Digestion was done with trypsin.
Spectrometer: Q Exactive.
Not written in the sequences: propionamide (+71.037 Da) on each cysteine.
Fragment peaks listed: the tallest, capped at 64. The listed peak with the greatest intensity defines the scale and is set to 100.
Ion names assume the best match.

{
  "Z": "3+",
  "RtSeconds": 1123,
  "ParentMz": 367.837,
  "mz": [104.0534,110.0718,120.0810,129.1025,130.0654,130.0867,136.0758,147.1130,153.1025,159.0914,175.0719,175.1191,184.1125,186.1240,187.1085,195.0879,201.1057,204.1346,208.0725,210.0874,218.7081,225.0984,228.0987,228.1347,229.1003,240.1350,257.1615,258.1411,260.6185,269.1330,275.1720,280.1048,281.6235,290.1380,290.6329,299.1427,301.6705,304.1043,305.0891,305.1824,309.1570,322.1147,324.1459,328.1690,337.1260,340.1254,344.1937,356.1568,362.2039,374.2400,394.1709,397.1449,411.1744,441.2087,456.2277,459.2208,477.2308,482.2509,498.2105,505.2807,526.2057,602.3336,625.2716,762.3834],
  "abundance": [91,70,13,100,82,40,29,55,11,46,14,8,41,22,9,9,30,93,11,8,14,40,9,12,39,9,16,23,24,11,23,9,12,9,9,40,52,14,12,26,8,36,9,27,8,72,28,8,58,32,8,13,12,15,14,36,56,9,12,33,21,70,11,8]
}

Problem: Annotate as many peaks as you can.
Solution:
y(1) +K 147.11
y(2) +G 204.13
y(3) +T 305.18
y(4) +G 362.20
y(5) +D 477.23
y(7) +WV 762.38
b(3) +DSH 340.13
b(4) +W 526.21
b(5) +V 625.27
y(1)-H2O 129.10
y(1)-NH3 130.09
y(2)-H2O 186.12
y(2)-NH3 187.11
y(4)-H2O 344.19
y(5)-H2O 459.22
b(3)-H2O 322.11
a(2) 175.07
a(4) 498.21
imm H 110.07
imm W 159.09

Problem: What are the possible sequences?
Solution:
1) DSHWVDGTGK | 0.99